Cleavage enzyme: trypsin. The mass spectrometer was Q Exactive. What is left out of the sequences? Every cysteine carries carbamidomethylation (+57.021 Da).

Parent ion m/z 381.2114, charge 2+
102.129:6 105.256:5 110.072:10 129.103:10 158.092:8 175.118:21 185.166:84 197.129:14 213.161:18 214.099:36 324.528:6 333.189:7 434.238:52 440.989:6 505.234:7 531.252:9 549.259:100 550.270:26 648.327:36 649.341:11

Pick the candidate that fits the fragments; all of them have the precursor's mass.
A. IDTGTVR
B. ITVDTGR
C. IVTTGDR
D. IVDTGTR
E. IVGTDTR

Answer: D, IVDTGTR.

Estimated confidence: 99%
Peak annotations: 549.259 -> y5, 185.166 -> a2, 434.238 -> y4, 648.327 -> y6, 175.118 -> y1, 213.161 -> b2, 531.252 -> y5-H2O, 158.092 -> y1-NH3, 333.189 -> y3